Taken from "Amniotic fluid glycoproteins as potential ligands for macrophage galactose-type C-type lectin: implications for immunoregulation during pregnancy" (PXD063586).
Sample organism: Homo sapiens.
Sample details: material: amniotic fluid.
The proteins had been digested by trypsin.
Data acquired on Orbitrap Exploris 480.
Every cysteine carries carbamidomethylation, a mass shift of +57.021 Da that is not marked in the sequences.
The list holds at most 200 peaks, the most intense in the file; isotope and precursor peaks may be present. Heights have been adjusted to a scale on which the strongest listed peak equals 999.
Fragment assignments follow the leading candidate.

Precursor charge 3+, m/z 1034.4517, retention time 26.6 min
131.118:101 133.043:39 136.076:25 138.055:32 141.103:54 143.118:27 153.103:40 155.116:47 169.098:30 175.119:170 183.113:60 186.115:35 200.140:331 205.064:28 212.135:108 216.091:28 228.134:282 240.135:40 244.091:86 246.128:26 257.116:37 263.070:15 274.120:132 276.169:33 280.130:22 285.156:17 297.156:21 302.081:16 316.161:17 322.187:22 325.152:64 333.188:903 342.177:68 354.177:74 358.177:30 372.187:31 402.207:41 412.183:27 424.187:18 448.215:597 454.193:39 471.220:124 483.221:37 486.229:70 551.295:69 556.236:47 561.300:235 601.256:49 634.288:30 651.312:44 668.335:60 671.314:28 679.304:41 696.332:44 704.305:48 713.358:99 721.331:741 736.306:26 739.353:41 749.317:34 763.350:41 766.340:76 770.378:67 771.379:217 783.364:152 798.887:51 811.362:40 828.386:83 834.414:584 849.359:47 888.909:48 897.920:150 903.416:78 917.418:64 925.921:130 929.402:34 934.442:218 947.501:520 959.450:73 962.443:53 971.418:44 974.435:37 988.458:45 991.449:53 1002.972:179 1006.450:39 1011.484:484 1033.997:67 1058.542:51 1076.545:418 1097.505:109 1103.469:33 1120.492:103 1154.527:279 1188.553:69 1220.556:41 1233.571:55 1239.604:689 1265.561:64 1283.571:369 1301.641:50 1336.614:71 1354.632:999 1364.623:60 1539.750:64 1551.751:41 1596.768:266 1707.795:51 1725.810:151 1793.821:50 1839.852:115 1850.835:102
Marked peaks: 175.119 = y1 +R, 322.187 = y2 +F, 551.295 = y5 +TGA, 771.379 = y7 +GY, 934.442 = y8 +Y, 1097.505 = y9 +Y, 1154.527 = y10 +G, 1283.571 = y11 +E, 763.350 = y12++ +K[Glutaryl], 1850.835 = y15 +PNN, 925.921 = y15++, 274.120 = b2 +LC, 849.359 = b8, 962.443 = b9 +L, 917.418 = y8-NH3, 1265.561 = y11-H2O, 811.362 = y13-H2O++, 671.314 = b7-CH4SO, 246.128 = a2, 133.043 = imm(C(cam)), 136.076 = imm(Y)
Likeliest peptide: LCM[Oxidation]GSGLNLCEPNNK[Glutaryl]EGYYGYTGAFR
Posterior probability: 40%
Runners-up: another sequence or form (confidence 60%)
Measured neutral mass: 3100.333 Da